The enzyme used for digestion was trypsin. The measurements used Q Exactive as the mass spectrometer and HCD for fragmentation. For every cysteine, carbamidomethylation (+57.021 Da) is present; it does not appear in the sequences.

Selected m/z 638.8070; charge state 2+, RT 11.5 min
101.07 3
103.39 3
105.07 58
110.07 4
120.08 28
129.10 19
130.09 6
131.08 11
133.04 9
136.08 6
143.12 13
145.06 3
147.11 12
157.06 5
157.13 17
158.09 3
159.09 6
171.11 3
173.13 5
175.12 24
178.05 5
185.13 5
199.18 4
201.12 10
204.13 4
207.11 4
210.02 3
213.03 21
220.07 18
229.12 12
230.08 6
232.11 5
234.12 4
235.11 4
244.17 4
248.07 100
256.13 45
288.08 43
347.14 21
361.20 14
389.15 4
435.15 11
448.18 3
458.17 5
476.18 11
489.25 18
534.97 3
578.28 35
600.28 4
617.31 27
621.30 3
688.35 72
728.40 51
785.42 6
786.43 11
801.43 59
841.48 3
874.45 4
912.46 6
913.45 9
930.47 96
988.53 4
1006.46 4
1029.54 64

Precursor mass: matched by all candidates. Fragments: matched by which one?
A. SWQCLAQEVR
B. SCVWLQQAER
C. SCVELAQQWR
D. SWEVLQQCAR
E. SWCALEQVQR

Candidate C. Series b and y, matched ions: 1 for A, 5 for B, 11 for C, 2 for D and 1 for E.

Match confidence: 0.99
Interpreted peaks: [(101.07, "Imm-Q"), (133.04, "Imm-C(cam)"), (157.13, "int LA-CO"), (158.09, "y1-NH3"), (159.09, "Imm-W"), (175.12, "y1"), (185.13, "int LA"), (201.12, "int VE-CO"), (220.07, "a2"), (229.12, "int VE"), (248.07, "b2"), (347.14, "b3"), (361.20, "y2"), (389.15, "int CVE"), (458.17, "b4-H2O"), (476.18, "b4"), (489.25, "y3"), (617.31, "y4"), (688.35, "y5"), (801.43, "y6"), (912.46, "y7-H2O"), (913.45, "y7-NH3"), (930.47, "y7"), (1029.54, "y8")]